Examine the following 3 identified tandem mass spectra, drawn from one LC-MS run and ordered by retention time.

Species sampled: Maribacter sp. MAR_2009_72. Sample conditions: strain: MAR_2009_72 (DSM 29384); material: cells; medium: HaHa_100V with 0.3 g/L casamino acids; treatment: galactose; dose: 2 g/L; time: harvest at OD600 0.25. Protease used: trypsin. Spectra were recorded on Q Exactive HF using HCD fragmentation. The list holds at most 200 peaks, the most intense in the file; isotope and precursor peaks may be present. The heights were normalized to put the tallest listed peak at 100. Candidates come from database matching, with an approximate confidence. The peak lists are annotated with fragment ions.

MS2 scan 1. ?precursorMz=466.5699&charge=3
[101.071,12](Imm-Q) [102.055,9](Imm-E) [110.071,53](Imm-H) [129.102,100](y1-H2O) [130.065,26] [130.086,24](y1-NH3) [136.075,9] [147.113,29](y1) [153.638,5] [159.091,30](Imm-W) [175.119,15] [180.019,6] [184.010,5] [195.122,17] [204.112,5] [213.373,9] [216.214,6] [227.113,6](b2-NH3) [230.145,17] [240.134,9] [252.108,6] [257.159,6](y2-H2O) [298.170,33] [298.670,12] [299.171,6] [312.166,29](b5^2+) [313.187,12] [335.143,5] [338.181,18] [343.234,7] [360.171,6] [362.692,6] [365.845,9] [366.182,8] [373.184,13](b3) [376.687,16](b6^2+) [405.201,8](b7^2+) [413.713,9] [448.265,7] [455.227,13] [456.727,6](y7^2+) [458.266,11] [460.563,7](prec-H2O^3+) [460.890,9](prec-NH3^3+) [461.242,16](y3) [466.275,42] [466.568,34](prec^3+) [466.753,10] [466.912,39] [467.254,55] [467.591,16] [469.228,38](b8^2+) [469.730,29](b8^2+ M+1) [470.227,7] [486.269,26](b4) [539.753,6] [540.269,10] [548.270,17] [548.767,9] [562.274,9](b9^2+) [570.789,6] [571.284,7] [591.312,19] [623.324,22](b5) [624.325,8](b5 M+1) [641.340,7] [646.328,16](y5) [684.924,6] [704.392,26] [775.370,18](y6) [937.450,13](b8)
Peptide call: SREIHEGQWQK - confident, 99%
Calculated mass: 1396.6848 Da
Backbone bonds with an ion: 8 of 10

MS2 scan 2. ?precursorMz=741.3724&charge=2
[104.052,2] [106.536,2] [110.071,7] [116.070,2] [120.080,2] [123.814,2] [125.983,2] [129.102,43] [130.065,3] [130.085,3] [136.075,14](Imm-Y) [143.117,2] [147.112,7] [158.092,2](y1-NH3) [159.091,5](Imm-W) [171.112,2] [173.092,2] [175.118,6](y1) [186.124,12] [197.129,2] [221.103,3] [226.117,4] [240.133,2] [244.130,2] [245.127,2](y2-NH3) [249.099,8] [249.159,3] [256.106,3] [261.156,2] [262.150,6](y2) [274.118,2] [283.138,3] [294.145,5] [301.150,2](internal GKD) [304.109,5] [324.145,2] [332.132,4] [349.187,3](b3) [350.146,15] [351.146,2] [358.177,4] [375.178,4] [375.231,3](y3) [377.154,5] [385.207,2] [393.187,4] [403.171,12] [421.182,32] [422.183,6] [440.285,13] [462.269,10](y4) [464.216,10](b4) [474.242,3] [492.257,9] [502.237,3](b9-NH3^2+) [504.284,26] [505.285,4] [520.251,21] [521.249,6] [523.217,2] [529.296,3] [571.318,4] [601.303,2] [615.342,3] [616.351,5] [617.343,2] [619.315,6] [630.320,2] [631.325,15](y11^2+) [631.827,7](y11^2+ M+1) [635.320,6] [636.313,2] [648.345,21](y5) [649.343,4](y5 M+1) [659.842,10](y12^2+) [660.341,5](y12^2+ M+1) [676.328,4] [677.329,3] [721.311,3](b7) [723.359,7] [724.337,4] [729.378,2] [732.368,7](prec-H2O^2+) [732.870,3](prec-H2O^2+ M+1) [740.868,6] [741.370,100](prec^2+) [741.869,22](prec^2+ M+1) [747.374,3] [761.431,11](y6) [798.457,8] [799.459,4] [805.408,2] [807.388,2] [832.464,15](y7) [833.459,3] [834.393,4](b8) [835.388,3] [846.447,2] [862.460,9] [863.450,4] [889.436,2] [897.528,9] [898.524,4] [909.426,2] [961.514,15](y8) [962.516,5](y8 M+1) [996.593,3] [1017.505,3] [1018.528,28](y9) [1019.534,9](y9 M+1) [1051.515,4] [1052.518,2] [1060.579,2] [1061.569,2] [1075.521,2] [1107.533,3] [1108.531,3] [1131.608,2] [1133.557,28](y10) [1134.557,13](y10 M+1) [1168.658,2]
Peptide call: YGKDGEAIWSISR - confident, 99%
Calculated mass: 1480.7310 Da
Backbone bonds with an ion: 12 of 12
Protein match: Kynurenine 3-monooxygenase (kmo, A0A1H4JDA8)
Position in protein: 95-107

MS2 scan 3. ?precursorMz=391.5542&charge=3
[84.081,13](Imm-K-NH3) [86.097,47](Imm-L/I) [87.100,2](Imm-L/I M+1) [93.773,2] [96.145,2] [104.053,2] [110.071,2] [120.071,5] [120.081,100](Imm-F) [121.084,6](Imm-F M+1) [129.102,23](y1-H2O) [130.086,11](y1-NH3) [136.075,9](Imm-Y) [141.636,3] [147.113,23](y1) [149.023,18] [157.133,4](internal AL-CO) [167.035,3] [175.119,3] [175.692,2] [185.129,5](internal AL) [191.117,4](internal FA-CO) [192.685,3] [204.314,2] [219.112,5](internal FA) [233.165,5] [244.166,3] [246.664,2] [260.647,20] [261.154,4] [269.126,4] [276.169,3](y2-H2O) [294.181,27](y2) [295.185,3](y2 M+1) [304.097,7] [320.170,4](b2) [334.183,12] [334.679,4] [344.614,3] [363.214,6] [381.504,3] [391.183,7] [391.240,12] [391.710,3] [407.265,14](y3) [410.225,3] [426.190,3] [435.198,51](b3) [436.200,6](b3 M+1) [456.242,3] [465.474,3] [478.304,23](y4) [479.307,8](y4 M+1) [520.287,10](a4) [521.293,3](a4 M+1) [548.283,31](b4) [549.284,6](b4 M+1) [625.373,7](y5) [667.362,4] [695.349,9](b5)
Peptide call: YRDIFALFK - confident, 99%
Calculated mass: 1171.6390 Da
Backbone bonds with an ion: 7 of 8